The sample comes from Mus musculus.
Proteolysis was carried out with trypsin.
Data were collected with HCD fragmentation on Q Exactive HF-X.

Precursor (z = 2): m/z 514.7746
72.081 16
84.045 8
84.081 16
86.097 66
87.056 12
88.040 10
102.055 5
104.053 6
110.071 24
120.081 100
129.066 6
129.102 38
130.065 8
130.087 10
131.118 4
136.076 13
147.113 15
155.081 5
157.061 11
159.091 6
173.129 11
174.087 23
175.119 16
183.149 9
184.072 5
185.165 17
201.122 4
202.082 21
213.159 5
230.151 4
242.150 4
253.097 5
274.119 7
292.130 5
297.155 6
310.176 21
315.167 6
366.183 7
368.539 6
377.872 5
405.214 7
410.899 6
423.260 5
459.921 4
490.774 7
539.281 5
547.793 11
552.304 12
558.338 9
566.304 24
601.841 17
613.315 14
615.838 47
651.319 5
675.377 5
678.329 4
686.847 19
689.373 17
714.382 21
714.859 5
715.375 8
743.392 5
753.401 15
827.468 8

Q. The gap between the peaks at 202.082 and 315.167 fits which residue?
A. The spacing of 113.085 matches leucine or isoleucine (L/I), whose residue mass is 113.084.

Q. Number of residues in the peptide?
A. It contains 9 residues.

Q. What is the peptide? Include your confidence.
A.
* NSLGSFIYK	99%

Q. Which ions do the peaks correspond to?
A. 147.113 (y1+); 310.176 (y2+); 423.260 (y3+); 714.382 (y6+); 827.468 (y7+); 202.082 (b2+); 315.167 (b3+); 129.102 (y1-H2O+); 130.087 (y1-NH3+); 184.072 (b2-H2O+); 297.155 (b3-H2O+); 87.056 (a1+); 174.087 (a2+); 274.119 (internal GSF-H2O); 292.130 (internal GSF); 405.214 (internal LGSF); 84.081 (immonium K-NH3); 86.097 (immonium L/I); 120.081 (immonium F); 136.076 (immonium Y)

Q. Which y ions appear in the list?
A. y1, y2, y3, y6 and y7.

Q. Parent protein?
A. Mediator of RNA polymerase II transcription subunit 8 (Med8, Q9D7W5), residues 24 to 32.

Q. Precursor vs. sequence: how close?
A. Theoretical m/z 514.7742; mass error +0.8 ppm.

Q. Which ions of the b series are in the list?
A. b2 and b3.